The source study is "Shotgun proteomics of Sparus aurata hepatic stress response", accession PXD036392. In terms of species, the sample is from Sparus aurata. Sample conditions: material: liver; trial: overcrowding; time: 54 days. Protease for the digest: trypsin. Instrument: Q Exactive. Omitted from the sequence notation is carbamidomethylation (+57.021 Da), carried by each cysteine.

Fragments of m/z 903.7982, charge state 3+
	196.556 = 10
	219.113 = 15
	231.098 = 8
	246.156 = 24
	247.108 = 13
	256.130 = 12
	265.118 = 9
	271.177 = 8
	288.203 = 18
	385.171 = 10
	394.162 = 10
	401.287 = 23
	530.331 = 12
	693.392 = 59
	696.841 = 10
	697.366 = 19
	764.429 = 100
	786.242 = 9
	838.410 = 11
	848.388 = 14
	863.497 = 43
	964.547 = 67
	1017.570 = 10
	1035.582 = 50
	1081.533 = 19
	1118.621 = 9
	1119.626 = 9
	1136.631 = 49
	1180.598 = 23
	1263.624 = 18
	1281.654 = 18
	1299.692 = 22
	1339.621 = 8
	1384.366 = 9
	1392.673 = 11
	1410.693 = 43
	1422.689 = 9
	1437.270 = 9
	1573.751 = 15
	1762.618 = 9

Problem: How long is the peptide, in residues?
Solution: 24 residues.

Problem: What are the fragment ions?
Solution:
m/z 288.203: y2 +LR
m/z 401.287: y3 +L
m/z 530.331: y4 +E
m/z 693.392: y5 +Y
m/z 764.429: y6 +A
m/z 863.497: y7 +V
m/z 964.547: y8 +T
m/z 1035.582: y9 +A
m/z 1136.631: y10 +T
m/z 1299.692: y11 +Y
m/z 219.113: b2 +FA
m/z 697.366: b6
m/z 1081.533: b10
m/z 1180.598: b11 +V
m/z 1281.654: b12 +T
m/z 1410.693: b13 +E
m/z 1573.751: b14 +Y
m/z 271.177: y2-NH3
m/z 1017.570: y9-H2O
m/z 1118.621: y10-H2O
m/z 1263.624: b12-H2O
m/z 1392.673: b13-H2O
m/z 696.841: b13-H2O++
m/z 231.098: internal TE
m/z 247.108: internal YT-H2O
m/z 256.130: internal PTG
m/z 265.118: internal YT
m/z 385.171: internal PTGE
m/z 394.162: internal TEY
m/z 1119.626: y10-H2O iso1

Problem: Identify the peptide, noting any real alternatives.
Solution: FAVELHPTGEVTEYTATVAYELLR
Posterior probability: 99%

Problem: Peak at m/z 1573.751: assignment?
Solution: The ion b14 accounts for m/z 1573.751: the first 14 residues (FAVELHPTGEVTEY), charge 1+.

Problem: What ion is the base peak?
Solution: At m/z 764.429: y6, corresponding to the last 6 residues (AYELLR), charge 1+.